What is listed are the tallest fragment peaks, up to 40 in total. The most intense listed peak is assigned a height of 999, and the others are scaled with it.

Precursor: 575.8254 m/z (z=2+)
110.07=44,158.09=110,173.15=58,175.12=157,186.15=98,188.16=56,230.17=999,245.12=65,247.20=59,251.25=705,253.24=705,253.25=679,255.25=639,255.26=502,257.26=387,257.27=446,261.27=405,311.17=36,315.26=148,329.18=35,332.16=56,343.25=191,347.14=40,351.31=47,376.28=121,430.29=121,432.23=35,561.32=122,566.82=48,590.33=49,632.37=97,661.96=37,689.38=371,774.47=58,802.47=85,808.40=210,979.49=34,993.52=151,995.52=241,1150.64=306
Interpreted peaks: whole tag 230.17; b5 689.38; prec 1150.64; y8 808.40; b1 343.25; y1 175.12; a1 315.26; b3 561.32; b2 430.29; y1-NH3 158.09; b4 632.37; b6 802.47; y2-NH3 245.12; a6 774.47; y3-NH3 332.16; y6 590.33; prec-H2O²⁺ 566.82; int(SMAG) 347.14; int(AGLS) 329.18
Best hit: [+229.1629]-ISMAGLSSR [99%]
Mods: a TMT 6/10/11-plex tag on the N-terminus; Calculated monoisotopic mass: 1149.6379 Da; Error: -1.4 ppm; Organism: Pisum sativum; Residues the ladder does not order: none

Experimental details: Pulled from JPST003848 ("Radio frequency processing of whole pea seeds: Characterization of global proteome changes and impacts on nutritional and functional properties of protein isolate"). The origin of the sample is Lathyrus oleraceus subsp. oleraceus. Conditions of this sample: material: seed protein isolate. The enzyme used for digestion was trypsin. Analysis was carried out on Q Exactive.